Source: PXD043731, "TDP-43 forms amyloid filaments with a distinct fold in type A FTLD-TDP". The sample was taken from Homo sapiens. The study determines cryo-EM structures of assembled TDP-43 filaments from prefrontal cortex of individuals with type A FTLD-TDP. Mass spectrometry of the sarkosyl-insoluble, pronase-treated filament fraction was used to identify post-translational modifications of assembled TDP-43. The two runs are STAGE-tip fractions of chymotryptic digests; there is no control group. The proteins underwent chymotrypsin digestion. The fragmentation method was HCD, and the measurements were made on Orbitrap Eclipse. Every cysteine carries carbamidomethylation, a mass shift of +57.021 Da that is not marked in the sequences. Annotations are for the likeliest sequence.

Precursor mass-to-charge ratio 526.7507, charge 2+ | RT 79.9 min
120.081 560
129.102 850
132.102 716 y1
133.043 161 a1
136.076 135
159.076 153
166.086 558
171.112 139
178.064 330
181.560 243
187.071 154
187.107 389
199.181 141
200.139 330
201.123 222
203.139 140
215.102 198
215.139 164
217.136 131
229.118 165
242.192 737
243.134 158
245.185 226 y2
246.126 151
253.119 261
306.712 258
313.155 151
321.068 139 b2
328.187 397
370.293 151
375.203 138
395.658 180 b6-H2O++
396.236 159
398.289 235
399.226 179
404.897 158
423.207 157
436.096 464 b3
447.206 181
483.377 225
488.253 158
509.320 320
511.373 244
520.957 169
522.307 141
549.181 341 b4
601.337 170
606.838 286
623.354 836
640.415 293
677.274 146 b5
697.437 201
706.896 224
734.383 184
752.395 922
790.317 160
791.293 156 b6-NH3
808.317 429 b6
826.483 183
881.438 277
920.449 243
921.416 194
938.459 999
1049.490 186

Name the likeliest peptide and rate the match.
CCDLKMLI
Estimated probability: 0.99
Likely co-fragmented peptide: RKLLEGEETRLSF [z=3] - 166.086 y1, 253.119 y2, 398.289 b3, 511.373 b4, 522.307 y4, 623.354 y5, 640.415 b5, 697.437 b6, 752.395 y6, 826.483 b7, 881.438 y7, 938.459 y8